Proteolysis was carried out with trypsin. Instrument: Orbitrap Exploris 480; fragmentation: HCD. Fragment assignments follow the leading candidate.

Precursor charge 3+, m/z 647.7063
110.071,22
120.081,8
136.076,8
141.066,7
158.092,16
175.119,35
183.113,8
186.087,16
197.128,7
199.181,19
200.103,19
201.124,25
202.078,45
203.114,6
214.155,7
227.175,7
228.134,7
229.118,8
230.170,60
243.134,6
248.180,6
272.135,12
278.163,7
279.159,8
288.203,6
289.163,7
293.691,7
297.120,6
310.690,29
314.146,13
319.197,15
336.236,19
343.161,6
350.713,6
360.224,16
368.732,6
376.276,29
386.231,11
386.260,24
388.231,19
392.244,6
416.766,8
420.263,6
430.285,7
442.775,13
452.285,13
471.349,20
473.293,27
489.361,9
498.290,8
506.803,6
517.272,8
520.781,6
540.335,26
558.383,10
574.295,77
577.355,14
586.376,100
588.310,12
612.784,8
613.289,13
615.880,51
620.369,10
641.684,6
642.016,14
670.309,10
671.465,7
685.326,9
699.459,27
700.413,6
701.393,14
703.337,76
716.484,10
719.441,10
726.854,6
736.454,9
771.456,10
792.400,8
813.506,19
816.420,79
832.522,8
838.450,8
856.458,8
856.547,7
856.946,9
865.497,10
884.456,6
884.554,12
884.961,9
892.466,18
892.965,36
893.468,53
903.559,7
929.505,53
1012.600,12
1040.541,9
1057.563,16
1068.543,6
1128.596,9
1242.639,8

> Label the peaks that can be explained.
175.119 (y1), 289.163 (y2), 388.231 (y3), 517.272 (y4), 574.295 (y5), 703.337 (y6), 816.420 (y7), 929.505 (y8), 1057.563 (y9), 1128.596 (y10), 1242.639 (y11), 471.349 (b2), 586.376 (b3), 293.691 (b3 2+), 699.459 (b4), 813.506 (b5), 442.775 (b6 2+), 1012.600 (b7), 506.803 (b7 2+), 158.092 (y1-NH3), 272.135 (y2-NH3), 685.326 (y6-H2O), 1040.541 (y9-NH3), 227.175 (b2-H2O 2+), 498.290 (b7-NH3 2+), 558.383 (a3), 671.465 (a4), 186.087 (internal-NA), 200.103 (internal-AQ), 201.124 (internal-DI-CO), 228.134 (internal-IN), 229.118 (internal-DI), 243.134 (internal-LE), 314.146 (internal-NAQ), 343.161 (internal-DIN), 473.293 (internal-K[TMT6plex]D), 230.170 (intact tag)

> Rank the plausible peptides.
#1 IK[TMT6plex]DINAQLLEGEVNR | almost certain, 99%

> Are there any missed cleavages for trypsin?
It contains 1, located after K2.